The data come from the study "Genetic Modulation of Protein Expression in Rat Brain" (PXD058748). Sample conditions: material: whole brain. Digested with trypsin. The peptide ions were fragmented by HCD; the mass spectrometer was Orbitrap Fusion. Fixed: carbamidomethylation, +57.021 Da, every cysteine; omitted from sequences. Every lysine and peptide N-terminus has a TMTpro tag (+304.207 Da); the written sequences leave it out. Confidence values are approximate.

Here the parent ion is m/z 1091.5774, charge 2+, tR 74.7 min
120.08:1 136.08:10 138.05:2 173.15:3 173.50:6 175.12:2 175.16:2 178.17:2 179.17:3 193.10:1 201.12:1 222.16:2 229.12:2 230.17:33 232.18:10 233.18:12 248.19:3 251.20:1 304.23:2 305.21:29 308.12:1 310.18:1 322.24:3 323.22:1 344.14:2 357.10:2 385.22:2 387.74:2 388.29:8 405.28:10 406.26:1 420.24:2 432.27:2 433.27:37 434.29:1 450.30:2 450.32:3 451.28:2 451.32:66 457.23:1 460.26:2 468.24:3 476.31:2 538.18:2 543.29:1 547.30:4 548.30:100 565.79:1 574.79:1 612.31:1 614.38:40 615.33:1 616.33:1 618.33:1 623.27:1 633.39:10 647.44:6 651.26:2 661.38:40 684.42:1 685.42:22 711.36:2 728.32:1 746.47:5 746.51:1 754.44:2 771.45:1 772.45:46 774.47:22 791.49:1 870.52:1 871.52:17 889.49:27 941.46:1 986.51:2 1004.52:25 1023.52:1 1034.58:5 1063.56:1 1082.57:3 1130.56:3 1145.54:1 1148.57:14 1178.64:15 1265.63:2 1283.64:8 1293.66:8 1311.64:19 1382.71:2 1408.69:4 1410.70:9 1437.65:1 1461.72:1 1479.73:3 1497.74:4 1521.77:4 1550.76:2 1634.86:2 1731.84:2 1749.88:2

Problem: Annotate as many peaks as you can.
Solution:
451.32: y1 +K
614.38: y2 +Y
685.42: y3 +A
772.45: y4 +S
871.52: y5 +V
1034.58: y6 +Y
1178.64: y8 +SG
1293.66: y9 +D
1408.69: y10 +D
1521.77: y11 +L
1634.86: y12 +I
1749.88: y13 +D
433.27: b1 +Q
548.30: b2 +D
661.38: b3 +I
774.47: b4 +L
889.49: b5 +D
1004.52: b6 +D
1148.57: b8 +SG
1311.64: b9 +Y
1410.70: b10 +V
1497.74: b11 +S
1731.84: b13 +AY
434.29: y1-NH3
754.44: y4-H2O
986.51: b6-H2O
1130.56: b8-H2O
1479.73: b11-H2O
1550.76: b12-H2O
405.28: a1
633.39: a3
746.47: a4
1283.64: a9
1382.71: a10
1082.57: precursor-H2O^2+
201.12: int(DI-CO)
229.12: int(DI)
308.12: int(SGY)
344.14: int(LDD)
457.23: int(DILD)
136.08: immonium Y
305.21: cleaved tag

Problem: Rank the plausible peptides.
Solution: QDILDDSGYVSAYK
Chance of being right: 99%
Looks chimeric with: YNEETFGYEVPVK, charge 2, m/z 1092.08; its peaks: y3 647.44, b3 711.36, y4 746.51, b5 941.46, b7 1145.54, b9 1437.65